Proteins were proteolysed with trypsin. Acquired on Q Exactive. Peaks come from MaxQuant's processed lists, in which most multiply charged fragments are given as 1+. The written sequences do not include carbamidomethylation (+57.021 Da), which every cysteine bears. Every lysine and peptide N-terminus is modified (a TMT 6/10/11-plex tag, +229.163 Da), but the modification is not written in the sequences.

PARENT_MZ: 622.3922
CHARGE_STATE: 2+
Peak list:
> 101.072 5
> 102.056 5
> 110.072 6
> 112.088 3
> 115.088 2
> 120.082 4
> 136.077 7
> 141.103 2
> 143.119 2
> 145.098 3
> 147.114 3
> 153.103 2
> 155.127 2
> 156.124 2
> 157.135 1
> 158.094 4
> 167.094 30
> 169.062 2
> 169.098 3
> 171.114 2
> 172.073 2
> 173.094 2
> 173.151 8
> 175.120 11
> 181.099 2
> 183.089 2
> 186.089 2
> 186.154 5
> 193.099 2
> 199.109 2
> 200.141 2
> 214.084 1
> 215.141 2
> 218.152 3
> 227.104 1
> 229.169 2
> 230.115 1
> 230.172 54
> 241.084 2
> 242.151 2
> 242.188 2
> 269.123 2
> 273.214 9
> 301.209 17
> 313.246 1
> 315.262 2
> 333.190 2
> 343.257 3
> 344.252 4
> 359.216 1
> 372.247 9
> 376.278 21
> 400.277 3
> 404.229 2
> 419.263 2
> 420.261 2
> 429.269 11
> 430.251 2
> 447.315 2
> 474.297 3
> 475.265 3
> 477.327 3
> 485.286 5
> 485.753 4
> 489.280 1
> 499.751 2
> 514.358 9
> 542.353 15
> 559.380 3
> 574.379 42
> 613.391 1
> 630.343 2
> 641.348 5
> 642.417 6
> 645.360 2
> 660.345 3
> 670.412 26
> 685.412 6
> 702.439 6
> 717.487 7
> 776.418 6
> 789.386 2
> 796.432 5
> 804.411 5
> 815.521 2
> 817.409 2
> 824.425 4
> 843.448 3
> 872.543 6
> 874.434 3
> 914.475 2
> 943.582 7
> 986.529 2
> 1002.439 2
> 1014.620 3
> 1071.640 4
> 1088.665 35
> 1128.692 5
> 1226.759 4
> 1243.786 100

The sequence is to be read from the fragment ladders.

Precursor m/z = 622.3922, charge = 2+, neutral mass = 1242.770 Da.

y ladder, read from the C-terminal end, beginning with water plus a proton (19.018):
y1 376.278: +357.260 = K(+229.16)
y2 477.327: +101.049 = T
y3 574.379: +97.052 = P
y4 702.439: +128.060 = Q
y5 815.521: +113.082 = L/I
y6 872.543: +57.022 = G
y7 943.582: +71.039 = A
Going from the last y ion to the whole peptide (MH+): 300.20 = A with the terminal +229.16

Start at 1.007 (a proton) and follow the b series from the N-terminus:
b1 301.209: +300.202 = A with the terminal +229.16
b2 372.247: +71.038 = A
b3 429.269: +57.022 = G
b4 542.353: +113.084 = L/I
b5 670.412: +128.059 = Q
The last b ion falls 555.35 short of MH+ minus water, which corresponds to unidentified residues

So the match is AAGLQPTK, and its mass works out to 1242.770 Da. Telling L from I takes more than these masses.

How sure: 0.99
Fragment ions:
101.072,imm(Q)
230.172,whole tag
242.151,int. AGL
273.214,a1
301.209,b1
344.252,a2
372.247,b2
376.278,y1
429.269,b3
477.327,y2
514.358,a4
542.353,b4
574.379,y3
613.391,prec-H2O²⁺
642.417,a5
670.412,b5
685.412,y4-NH3
702.439,y4
815.521,y5
872.543,y6
943.582,y7
1243.786,prec